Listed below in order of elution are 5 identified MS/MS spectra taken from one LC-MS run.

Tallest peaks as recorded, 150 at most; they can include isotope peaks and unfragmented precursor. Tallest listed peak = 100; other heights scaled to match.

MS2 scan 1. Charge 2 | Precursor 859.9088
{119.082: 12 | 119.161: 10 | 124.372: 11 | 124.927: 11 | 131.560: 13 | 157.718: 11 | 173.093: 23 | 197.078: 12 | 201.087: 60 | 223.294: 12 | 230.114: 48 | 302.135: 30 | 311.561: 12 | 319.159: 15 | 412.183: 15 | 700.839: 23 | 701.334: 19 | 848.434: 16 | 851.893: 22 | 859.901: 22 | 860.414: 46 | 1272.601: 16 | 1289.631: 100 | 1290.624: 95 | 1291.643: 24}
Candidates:
1. AETQPSQEDTKVEEK (90%)
Peak assignments: 173.093 a_2, 201.087 b_2, 230.114 internal TQ, 302.135 b_3, 412.183 b_4-H2O, 700.839 y_12-NH3 2+, 848.434 y_7, 859.901 parent 2+, 1272.601 y_11-NH3, 1289.631 y_11, 1290.624 y_11 M+1

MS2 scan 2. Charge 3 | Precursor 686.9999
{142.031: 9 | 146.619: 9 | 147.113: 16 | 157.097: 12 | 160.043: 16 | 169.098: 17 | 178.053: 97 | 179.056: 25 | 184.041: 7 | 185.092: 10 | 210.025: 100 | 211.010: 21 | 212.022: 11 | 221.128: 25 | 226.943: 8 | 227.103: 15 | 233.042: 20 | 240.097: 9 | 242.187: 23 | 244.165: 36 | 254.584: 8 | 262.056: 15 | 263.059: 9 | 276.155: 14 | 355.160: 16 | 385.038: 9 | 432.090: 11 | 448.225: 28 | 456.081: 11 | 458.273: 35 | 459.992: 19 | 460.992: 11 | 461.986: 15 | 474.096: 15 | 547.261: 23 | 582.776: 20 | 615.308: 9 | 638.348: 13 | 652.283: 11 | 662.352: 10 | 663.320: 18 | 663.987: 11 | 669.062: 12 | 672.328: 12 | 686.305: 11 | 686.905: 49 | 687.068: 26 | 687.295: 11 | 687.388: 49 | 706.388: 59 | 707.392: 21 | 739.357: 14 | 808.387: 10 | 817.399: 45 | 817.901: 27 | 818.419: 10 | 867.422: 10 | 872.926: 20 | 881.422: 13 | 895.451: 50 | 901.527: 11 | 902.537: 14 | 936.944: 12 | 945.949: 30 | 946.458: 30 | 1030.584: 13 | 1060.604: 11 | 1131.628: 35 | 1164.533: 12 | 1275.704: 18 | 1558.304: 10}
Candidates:
1. APEQPRPMQEPGC(cam)VTHPK (90%)
Peak assignments: 147.113 y_1, 169.098 b_2, 244.165 y_2, 355.160 internal PEQ, 448.225 y_8 2+, 582.776 b_10 2+, 652.283 internal PGC(cam)VTH, 663.320 y_17 3+, 739.357 internal PRPMQE, 808.387 y_14-H2O 2+, 817.399 y_14 2+, 817.901 y_14 2+ M+1, 872.926 y_15-NH3 2+, 881.422 y_15 2+, 895.451 y_8, 936.944 y_16-H2O 2+, 945.949 y_16 2+, 946.458 y_16 2+ M+1, 1164.533 b_10

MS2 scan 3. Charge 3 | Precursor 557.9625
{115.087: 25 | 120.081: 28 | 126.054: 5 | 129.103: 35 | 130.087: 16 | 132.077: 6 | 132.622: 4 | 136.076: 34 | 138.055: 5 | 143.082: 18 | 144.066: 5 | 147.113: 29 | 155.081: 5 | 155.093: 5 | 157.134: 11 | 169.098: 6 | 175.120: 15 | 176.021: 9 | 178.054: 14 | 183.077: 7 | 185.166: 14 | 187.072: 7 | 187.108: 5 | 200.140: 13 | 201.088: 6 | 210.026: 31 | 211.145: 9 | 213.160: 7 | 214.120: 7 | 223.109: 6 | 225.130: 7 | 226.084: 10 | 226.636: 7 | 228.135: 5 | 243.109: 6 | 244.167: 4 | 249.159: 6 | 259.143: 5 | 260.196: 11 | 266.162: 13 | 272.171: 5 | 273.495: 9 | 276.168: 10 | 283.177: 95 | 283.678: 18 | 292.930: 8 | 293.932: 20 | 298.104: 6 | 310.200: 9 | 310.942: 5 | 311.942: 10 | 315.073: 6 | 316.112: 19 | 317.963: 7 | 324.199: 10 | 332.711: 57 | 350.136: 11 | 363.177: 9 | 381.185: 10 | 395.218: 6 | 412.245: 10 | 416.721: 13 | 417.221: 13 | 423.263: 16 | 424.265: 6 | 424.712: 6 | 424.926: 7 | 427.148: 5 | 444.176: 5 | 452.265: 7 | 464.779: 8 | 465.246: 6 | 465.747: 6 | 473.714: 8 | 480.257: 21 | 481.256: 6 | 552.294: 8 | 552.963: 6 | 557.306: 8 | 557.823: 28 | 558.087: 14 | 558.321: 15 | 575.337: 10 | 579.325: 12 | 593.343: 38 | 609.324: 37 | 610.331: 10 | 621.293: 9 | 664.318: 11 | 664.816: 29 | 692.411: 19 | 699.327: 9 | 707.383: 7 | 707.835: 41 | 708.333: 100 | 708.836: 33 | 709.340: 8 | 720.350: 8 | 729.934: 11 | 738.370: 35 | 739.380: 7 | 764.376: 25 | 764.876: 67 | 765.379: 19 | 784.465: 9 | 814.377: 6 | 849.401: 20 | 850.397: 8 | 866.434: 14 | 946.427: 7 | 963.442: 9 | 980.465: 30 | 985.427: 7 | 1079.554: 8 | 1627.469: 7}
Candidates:
1. HKDVIVNQEGEYIK (99%)
Peak assignments: 129.103 y_1-H2O, 130.087 y_1-NH3, 136.076 imm Y, 147.113 y_1, 260.196 y_2, 266.162 b_2, 298.104 internal EGE-H2O, 316.112 internal EGE, 350.136 internal GEY, 363.177 b_3-H2O, 381.185 b_3, 395.218 b_7-NH3 2+, 423.263 y_3, 424.265 y_3 M+1, 424.712 y_7-H2O 2+, 444.176 internal QEGE, 452.265 a_4, 480.257 b_4, 481.256 b_4 M+1, 552.294 y_4, 575.337 b_5-H2O, 593.343 b_5, 609.324 y_5, 610.331 y_5 M+1, 692.411 b_6, 720.350 y_6-H2O, 738.370 y_6, 739.380 y_6 M+1, 849.401 y_7-NH3, 850.397 y_7-NH3 M+1, 866.434 y_7, 963.442 y_8-NH3, 980.465 y_8, 1079.554 y_9

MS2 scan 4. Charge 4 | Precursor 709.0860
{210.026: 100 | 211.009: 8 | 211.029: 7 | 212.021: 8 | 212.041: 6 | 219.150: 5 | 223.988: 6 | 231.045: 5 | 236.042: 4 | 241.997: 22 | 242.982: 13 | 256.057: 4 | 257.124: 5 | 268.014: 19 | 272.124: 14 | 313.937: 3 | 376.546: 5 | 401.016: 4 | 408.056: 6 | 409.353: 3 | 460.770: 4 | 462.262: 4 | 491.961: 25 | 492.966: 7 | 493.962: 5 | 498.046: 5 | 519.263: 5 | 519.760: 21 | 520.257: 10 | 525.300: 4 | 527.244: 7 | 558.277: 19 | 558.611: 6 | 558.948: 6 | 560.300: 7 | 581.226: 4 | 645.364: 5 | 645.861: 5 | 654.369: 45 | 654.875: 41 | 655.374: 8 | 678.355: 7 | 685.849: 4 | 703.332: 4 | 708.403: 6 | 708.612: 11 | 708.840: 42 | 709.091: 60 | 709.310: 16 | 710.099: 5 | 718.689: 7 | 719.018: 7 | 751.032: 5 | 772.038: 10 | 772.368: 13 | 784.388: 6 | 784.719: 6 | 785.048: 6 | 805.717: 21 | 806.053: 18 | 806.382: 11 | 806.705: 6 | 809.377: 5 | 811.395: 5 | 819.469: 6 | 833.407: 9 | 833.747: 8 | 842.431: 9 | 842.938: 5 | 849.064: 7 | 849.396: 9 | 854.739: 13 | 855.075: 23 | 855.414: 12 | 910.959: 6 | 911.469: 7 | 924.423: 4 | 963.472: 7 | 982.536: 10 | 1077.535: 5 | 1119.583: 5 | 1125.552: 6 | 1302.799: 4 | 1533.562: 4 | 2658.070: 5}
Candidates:
1. GDVFTC(cam)SVM(ox)HEALHNHYTQKSISR (90%)
Peak assignments: 272.124 b_3, 462.262 y_4, 560.300 y_9 2+, 685.849 y_11 2+, 718.689 y_18 3+, 719.018 y_18 3+ M+1, 772.038 y_19 3+, 772.368 y_19 3+ M+1, 805.717 y_20 3+, 806.053 y_20 3+ M+1, 806.382 y_20 3+ M+2, 819.469 y_7, 842.431 y_14 2+, 842.938 y_14 2+ M+1, 854.739 y_21 3+, 855.075 y_21 3+ M+1, 855.414 y_21 3+ M+2, 910.959 y_15 2+, 911.469 y_15 2+ M+1, 982.536 y_8, 1077.535 y_18 2+, 1119.583 y_9

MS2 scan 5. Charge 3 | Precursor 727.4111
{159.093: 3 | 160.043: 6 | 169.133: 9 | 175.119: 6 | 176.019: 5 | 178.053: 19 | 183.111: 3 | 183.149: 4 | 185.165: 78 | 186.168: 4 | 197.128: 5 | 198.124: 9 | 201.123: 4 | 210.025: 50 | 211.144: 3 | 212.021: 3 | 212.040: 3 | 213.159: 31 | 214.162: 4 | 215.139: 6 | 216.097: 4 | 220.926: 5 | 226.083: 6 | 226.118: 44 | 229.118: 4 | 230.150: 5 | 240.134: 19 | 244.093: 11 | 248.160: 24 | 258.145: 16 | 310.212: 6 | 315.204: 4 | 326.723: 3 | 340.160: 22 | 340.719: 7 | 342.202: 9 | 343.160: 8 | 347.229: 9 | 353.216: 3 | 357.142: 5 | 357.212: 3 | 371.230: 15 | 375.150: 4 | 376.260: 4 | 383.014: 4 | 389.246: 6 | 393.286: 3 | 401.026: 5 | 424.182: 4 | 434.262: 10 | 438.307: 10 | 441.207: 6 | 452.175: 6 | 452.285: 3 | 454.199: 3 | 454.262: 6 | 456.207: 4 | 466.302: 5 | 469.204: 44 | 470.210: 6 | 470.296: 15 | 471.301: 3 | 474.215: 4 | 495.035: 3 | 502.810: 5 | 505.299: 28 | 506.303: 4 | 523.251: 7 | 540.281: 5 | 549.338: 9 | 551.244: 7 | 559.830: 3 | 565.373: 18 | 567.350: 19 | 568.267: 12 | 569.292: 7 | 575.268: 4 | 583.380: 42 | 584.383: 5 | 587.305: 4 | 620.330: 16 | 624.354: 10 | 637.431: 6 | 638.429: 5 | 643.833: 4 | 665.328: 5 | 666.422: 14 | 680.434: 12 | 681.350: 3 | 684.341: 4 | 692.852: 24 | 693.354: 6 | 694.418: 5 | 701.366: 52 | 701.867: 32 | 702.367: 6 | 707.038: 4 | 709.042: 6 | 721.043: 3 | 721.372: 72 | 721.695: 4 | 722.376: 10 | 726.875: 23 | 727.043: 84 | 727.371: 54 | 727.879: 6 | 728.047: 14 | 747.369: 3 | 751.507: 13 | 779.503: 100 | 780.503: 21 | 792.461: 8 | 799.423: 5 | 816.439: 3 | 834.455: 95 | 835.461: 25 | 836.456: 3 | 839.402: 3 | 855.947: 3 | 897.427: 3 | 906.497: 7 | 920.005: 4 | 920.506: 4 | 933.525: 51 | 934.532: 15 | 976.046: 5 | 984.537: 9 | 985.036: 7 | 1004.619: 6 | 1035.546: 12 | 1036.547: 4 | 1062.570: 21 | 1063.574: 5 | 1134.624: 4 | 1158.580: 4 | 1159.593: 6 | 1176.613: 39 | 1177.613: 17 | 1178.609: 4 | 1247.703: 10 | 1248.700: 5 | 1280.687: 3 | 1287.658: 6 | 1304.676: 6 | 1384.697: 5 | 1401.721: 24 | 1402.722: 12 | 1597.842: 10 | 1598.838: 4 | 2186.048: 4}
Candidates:
1. LVEKLPVPQNEVITDASVTK (99%)
Peak assignments: 169.133 internal PV-CO, 183.111 internal VT-H2O, 183.149 internal LP-CO, 185.165 a_2, 186.168 a_2 M+1, 197.128 internal PV, 198.124 internal PQ-CO, 201.123 internal VT, 211.144 internal LP, 213.159 b_2, 214.162 b_2 M+1, 215.139 internal IT, 216.097 internal NE-CO, 226.083 internal NE-H2O, 226.118 internal PQ, 229.118 internal VE, 230.150 y_2-H2O, 240.134 internal EK-H2O, 244.093 internal NE, 248.160 y_2, 258.145 internal EK, 310.212 internal LPV, 340.160 internal PQN, 340.719 b_6 2+, 342.202 b_3, 343.160 internal NEV, 347.229 y_3, 353.216 internal EKL-H2O, 357.212 internal VEK, 371.230 internal EKL, 375.150 internal TDAS, 434.262 y_4, 438.307 internal KLPV, 452.285 b_4-H2O, 469.204 internal PQNE, 470.210 internal PQNE M+1, 470.296 b_4, 471.301 b_4 M+1, 502.810 b_9 2+, 505.299 y_5, 506.303 y_5 M+1, 559.830 b_10 2+, 565.373 b_5-H2O, 583.380 b_5, 584.383 b_5 M+1, 620.330 y_6, 624.354 b_11 2+, 643.833 y_12-H2O 2+, 665.328 internal PVPQNE, 680.434 b_6, 692.852 y_13-NH3 2+, 693.354 y_13-NH3 2+ M+1, 701.366 y_13 2+, 701.867 y_13 2+ M+1, 702.367 y_13 2+ M+2, 721.372 y_7, 722.376 y_7 M+1, 751.507 a_7, 779.503 b_7, 780.503 b_7 M+1, 799.423 y_15 2+, 816.439 y_8-H2O, 834.455 y_8, 835.461 y_8 M+1, 920.005 y_17 2+, 920.506 y_17 2+ M+1, 933.525 y_9, 934.532 y_9 M+1, 984.537 y_18 2+, 985.036 y_18 2+ M+1, 1004.619 b_9, 1062.570 y_10, 1063.574 y_10 M+1, 1159.593 y_11-NH3, 1176.613 y_11, 1177.613 y_11 M+1, 1178.609 y_11 M+2, 1247.703 b_11, 1248.700 b_11 M+1, 1304.676 y_12, 1384.697 y_13-NH3, 1401.721 y_13, 1402.722 y_13 M+1, 1597.842 y_15, 1598.838 y_15 M+1

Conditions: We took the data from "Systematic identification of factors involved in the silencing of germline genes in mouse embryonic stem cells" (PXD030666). organism=Mus musculus. Experimental condition: material: embryonic stem cells; genotype: Usp7 knockout; treatment: anti-USP7 immunoprecipitation; extract: USP7 immunoprecipitate. Enzymatic digestion was performed using trypsin. Acquired on Q Exactive Plus.